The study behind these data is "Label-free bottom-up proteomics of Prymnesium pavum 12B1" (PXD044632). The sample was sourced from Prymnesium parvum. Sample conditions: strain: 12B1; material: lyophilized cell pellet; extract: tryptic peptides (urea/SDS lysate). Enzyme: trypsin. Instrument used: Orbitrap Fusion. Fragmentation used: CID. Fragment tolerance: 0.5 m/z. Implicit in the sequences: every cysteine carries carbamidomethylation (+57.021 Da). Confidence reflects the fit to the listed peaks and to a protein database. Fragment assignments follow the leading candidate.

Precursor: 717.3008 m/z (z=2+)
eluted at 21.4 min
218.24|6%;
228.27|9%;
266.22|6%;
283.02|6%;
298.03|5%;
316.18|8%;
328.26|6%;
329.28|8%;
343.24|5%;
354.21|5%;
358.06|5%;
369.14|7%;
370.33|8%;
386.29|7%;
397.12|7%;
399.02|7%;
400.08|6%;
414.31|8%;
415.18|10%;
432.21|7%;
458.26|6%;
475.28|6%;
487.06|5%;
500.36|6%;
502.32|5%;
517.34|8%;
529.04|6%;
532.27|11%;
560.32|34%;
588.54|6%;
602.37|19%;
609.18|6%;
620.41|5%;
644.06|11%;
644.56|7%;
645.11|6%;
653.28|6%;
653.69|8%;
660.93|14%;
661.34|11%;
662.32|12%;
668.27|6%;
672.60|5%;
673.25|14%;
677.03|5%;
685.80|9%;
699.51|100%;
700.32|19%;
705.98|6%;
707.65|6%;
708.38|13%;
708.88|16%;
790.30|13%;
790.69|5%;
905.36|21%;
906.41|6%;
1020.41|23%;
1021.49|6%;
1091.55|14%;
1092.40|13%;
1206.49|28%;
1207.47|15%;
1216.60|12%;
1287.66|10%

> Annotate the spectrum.
y_12 (1206.49), y_10 (1020.41), y_9 (905.36), y_12 iso1 (1207.47), y_11 (1091.55), y_13 2+ (660.93), precursor-H2O 2+ (708.38), y_8 (790.30), b_12 (1216.60), y_6 (532.27), y_7 (661.34), b_6 (644.06), b_13 (1287.66), b_2 (228.27), b_4 (414.31), y_3-H2O (329.28), a_4 (386.29), b_4-NH3 (397.12), y_10 iso1 (1021.49), y_5 (475.28), y_9 iso1 (906.41), y_5-NH3 (458.26), y_2 (218.24), b_5 (529.04), b_3 (343.24)

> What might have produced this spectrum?
- LNDADDEEGGAEAK (0.99)

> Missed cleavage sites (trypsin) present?
Missed cleavages: none.